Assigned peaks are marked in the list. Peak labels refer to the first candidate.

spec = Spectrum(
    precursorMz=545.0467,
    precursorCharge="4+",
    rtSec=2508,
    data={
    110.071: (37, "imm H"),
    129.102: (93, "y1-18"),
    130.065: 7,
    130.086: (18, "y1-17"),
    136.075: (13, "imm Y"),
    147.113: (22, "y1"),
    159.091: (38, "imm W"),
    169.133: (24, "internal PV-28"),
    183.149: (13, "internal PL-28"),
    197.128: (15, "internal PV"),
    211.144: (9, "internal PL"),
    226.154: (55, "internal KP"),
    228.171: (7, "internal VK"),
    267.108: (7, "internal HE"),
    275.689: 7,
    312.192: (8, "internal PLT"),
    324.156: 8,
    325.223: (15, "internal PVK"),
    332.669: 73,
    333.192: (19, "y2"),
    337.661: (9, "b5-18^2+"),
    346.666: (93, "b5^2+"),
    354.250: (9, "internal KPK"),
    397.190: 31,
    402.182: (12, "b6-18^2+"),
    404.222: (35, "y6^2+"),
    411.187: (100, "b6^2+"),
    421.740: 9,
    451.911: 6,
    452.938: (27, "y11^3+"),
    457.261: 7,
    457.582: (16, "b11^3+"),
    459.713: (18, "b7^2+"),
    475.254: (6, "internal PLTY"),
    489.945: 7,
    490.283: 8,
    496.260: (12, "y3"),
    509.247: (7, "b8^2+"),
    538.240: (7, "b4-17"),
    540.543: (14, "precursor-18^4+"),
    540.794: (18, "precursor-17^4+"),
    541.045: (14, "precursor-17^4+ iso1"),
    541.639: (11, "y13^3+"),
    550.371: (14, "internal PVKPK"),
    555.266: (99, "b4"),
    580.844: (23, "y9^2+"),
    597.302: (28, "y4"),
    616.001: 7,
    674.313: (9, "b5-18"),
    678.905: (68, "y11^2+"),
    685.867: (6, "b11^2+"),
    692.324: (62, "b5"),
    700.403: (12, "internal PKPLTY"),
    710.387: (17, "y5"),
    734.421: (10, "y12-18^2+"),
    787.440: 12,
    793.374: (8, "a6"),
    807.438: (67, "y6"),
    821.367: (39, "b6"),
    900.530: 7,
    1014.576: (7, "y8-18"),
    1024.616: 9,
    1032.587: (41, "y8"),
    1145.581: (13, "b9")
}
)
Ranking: {"RPWDHEPVKPKPLTYWK": "99%"}
Mods: none
Calculated mass: 2176.1582 Da
Mass error: -0.2 ppm
Share of listed intensity explained: 87%
Bond coverage: 12 of 16
Protein match: Prolyl 3-hydroxylase 3 (P3H3, Q8IVL6)
Position in protein: 428-444
Organism: Homo sapiens
Order not shown by the fragments: R1-D4, P10-K11

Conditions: The sample material stems from Homo sapiens. The digest was prepared with trypsin. The peptide ions were fragmented by HCD.